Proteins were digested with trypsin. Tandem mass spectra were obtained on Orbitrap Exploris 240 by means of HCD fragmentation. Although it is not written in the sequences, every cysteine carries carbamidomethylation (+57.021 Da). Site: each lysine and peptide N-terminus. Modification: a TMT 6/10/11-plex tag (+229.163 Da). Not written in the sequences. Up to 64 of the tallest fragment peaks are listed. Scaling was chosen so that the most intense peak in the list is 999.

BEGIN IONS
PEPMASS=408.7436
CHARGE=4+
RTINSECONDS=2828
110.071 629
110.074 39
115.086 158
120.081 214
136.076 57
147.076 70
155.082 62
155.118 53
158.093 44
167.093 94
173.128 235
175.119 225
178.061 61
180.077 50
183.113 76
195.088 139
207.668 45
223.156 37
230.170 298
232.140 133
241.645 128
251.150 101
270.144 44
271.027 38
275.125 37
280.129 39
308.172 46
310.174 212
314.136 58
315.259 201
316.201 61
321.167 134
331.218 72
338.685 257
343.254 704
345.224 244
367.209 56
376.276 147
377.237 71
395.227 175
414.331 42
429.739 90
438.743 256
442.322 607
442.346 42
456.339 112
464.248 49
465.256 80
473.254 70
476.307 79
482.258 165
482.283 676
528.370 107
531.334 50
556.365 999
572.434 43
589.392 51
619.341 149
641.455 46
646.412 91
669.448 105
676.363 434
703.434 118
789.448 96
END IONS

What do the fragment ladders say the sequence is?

Charge 4+ and m/z 408.7436 put the neutral mass of the precursor at 1630.945 Da.

y series, read from the C-terminus, beginning at water plus a proton (19.018):
y1 175.119: +156.101 = R
y2 232.140: +57.021 = G
y3 345.224: +113.084 = L/I
y4 482.283: +137.059 = H
y5 619.341: +137.058 = H
y6 676.363: +57.022 = G
y7 789.448: +113.085 = L/I
Step from the final y ion to the whole peptide (MH+): 842.50 = a gap, not read here

The b ions, taken from the N-terminus, build up from a proton (1.007):
b1 343.254: +342.247 = L/I with the terminal +229.16
b2 442.322: +99.068 = V
b3 556.365: +114.043 = N
b4 669.448: +113.083 = L/I

Across the two ladders, b 669.448 to the complement of y 789.448: 174.06 = tentatively S + S

What the steps support is LVNL(174.06 Da)LGHHLGR; they leave the rest open. Each L may be isoleucine.

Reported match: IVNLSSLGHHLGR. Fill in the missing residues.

174.06: SS, 174.064 by calculation
The whole peptide comes to 1630.947 Da, against 1630.945 measured.

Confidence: 0.99
Ion assignments:
110.07,Imm-H
158.09,y1-NH3
167.09,int. GH-CO
175.12,y1
195.09,int. GH
223.16,int. HL-CO
230.17,intact tag
232.14,y2
241.65,y4++
251.15,int. HL
275.13,int. HH
308.17,int. LGH
310.17,y5++
315.26,a1
338.69,y6++
343.25,b1
345.22,y3
395.23,y7++
414.33,a2
429.74,y8-H2O++
438.74,y8++
442.32,b2
465.26,y4-NH3
473.25,y9-H2O++
482.26,y9++
482.28,y4
528.37,a3
556.37,b3
619.34,y5
641.46,a4
669.45,b4
676.36,y6
789.45,y7